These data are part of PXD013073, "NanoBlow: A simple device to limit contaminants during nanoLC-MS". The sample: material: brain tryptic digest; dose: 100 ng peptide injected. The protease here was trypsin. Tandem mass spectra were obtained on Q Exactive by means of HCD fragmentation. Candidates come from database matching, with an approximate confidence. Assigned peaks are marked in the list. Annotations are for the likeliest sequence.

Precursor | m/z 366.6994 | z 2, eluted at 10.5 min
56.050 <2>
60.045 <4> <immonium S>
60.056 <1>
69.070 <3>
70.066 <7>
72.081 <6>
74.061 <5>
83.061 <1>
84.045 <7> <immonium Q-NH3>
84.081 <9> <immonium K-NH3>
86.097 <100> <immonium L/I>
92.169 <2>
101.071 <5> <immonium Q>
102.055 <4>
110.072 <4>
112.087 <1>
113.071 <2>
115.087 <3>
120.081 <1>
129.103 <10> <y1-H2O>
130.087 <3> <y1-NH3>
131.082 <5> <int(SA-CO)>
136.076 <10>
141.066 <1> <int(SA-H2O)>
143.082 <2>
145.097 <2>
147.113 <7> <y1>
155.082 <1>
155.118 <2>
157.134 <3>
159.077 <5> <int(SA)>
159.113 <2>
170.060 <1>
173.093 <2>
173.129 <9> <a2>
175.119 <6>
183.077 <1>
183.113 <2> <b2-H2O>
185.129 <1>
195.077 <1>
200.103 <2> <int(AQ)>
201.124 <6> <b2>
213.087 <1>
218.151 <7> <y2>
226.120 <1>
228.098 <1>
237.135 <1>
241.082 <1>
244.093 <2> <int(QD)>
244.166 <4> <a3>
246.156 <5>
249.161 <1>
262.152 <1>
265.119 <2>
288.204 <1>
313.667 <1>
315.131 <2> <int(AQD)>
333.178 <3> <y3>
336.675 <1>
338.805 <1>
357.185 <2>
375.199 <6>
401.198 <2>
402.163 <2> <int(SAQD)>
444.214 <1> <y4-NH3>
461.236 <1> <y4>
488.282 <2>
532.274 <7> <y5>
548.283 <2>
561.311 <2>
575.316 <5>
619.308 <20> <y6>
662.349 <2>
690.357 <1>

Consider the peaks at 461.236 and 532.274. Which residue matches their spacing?
The observed gap, 71.038, agrees with the residue mass of alanine (A), 71.037.

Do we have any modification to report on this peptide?
None to report.

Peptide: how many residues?
7 amino acid residues.

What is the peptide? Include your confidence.
1) ISAQDAK	99%

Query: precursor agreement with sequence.
m/z (calc) = 366.6980; error = +3.9 ppm.